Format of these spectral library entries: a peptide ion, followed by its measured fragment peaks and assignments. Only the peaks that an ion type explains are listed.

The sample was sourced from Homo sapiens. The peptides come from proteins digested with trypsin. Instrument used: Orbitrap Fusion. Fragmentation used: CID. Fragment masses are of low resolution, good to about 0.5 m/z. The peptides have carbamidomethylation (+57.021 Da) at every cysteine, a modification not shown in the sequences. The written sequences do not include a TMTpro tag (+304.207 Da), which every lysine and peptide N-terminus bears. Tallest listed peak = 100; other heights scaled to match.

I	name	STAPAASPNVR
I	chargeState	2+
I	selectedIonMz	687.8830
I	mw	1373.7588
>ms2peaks
364.30   9 = a(1)
392.25   28 = b(1)
468.32   15 = y(4)-NH3
485.45   13 = y(4)
493.36   24 = b(2)
494.16   7 = b(2) iso1
536.33   12 = a(3)
546.35   14 = b(3)-H2O
564.37   68 = b(3)
565.32   9 = b(3) iso1
572.37   14 = y(5)
643.38   12 = y(6) or b(4)-H2O
679.01   83 = precursor-H2O++
732.59   20 = b(5)
803.53   18 = b(6)
804.39   10 = b(6) iso1
811.51   100 = y(8)
812.47   39 = y(8) iso1
882.54   24 = y(9)
883.58   8 = y(9) iso1
890.55   39 = b(7)
891.48   10 = b(7) iso1
983.63   46 = y(10)
984.63   15 = y(10) iso1
1200.79   18 = b(10)
1201.77   11 = b(10) iso1
Chance of being right: 0.99